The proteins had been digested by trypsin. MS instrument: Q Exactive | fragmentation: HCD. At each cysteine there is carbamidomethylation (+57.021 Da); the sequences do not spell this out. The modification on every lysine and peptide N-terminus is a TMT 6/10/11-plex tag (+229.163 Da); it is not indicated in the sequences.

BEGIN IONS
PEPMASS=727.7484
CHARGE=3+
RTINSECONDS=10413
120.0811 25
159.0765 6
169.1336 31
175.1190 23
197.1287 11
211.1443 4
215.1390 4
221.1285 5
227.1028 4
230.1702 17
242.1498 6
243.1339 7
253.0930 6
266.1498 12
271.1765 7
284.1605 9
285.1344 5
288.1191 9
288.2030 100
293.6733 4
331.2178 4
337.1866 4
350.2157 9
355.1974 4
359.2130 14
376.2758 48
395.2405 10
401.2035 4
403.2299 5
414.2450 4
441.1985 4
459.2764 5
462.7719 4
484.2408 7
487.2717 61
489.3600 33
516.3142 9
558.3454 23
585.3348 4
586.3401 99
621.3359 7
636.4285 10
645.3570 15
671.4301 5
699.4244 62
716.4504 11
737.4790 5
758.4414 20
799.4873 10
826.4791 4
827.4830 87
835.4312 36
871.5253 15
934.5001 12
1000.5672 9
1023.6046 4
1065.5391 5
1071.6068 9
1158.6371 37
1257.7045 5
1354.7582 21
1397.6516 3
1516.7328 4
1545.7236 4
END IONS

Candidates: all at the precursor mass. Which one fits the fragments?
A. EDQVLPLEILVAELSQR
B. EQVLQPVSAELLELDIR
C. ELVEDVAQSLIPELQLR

EQVLQPVSAELLELDIR, listed as B.

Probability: 99%
Peak identities: 159.0765 (int SA) | 169.1336 (int PV-CO) | 175.1190 (y1) | 197.1287 (int PV) | 215.1390 (int EL-CO) | 230.1702 (intact tag) | 242.1498 (int LQ) | 243.1339 (int EL) | 266.1498 (int PVS-H2O) | 271.1765 (y2-NH3) | 284.1605 (int PVS) | 288.1191 (int SAE) | 288.2030 (y2) | 331.2178 (a1) | 355.1974 (int PVSA) | 359.2130 (b1) | 401.2035 (int SAEL) | 403.2299 (y3) | 459.2764 (a2) | 484.2408 (int PVSAE) | 487.2717 (b2) | 516.3142 (y4) | 558.3454 (a3) | 586.3401 (b3) | 645.3570 (y5) | 671.4301 (a4) | 699.4244 (b4) | 758.4414 (y6) | 799.4873 (a5) | 827.4830 (b5) | 871.5253 (y7) | 1000.5672 (y8) | 1023.6046 (b7) | 1071.6068 (y9) | 1158.6371 (y10) | 1257.7045 (y11) | 1354.7582 (y12)